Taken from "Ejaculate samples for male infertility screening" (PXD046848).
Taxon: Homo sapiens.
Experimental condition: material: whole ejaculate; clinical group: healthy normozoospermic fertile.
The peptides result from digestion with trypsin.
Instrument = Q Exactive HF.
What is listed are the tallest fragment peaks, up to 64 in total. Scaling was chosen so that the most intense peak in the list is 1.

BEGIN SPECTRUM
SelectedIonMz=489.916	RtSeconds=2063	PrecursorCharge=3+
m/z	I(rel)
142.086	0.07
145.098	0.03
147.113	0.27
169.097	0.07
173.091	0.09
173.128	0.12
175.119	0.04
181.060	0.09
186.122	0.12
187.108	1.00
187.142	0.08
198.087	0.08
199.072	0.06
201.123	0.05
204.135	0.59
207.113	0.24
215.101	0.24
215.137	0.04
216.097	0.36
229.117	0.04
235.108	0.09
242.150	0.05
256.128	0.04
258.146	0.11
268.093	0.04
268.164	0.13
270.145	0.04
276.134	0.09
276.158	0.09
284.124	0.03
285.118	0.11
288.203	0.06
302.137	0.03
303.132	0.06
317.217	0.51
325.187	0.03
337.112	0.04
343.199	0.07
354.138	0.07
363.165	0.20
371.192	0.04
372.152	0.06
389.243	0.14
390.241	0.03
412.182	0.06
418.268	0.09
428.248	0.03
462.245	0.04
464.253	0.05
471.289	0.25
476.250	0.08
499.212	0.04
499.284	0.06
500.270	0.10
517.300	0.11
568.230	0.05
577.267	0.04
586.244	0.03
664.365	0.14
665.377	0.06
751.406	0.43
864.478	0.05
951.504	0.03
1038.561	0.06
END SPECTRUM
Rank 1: DVSQSSISFQIEK
Posterior probability: 99%
Cleavages seen: 11 of 12; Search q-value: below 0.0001; Protein: Semenogelin-2 (SEMG2, Q02383); Residues: 488-500; Residues whose order the peaks leave open: D1-V2
Fragment ions: y1 (147.113) | a2 (187.108) | b2 (215.101) | y2-H2O (258.146) | y2 (276.158) | b3-H2O (284.124) | internal SQS-H2O (285.118) | b3 (302.137) | internal SQS (303.132) | internal SFQ (363.165) | internal QIE (371.192) | y3 (389.243) | b4-H2O (412.182) | internal ISFQ (476.250) | b5-H2O (499.212) | y4-H2O (499.284) | y4-NH3 (500.270) | y4 (517.300) | b6-H2O (586.244) | y5 (664.365) | y6 (751.406) | y7 (864.478) | y8 (951.504) | y9 (1038.561)